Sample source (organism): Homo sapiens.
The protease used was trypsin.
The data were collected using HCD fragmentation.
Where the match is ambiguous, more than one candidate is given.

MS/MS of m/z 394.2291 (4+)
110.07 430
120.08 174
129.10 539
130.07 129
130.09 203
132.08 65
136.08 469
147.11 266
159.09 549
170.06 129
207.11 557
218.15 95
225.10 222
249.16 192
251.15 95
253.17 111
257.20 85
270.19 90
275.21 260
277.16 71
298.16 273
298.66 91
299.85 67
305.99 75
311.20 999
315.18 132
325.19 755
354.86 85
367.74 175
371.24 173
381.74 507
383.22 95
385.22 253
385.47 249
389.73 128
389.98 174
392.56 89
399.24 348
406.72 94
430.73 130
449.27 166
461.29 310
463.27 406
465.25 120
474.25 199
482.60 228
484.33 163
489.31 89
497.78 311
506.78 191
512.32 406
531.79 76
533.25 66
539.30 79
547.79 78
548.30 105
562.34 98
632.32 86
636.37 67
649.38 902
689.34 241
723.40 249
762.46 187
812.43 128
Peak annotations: b5 (649.38), b5^2+ (325.19), Imm-W (159.09), y1-H2O (129.10), b6^2+ (381.74), Imm-Y (136.08), Imm-H (110.07), b4 (512.32), b7^2+ (463.27), b3 (399.24), b8-H2O^2+ (497.78), y3 (461.29), y1 (147.11), y2 (275.21), y1-NH3 (130.09), int(LY-CO) (249.16), b8^2+ (506.78), b6 (762.46), p-NH3^4+ (389.98), a3 (371.24), a4 (484.33), int(WK) (315.18), p-H2O^4+ (389.73), y6 (812.43), b2-NH3 (253.17), b9-H2O^2+ (548.30), y4 (562.34), int(LH) (251.15), y6^2+ (406.72), b2 (270.19), y9^3+ (392.56), y8^3+ (354.86), y2-H2O (257.20), y8^2+ (531.79), int(LY) (277.16)
Interpretation: LRELHLYSTWKK, 0.99
Chemical formula: C74H116N20O18; Monoisotopic mass: 1572.8776 Da; Explained intensity: 63%; Cleavages seen: 10 of 11; Precursor neutral mass: 1572.887 Da; Order not shown by the fragments: L1-R2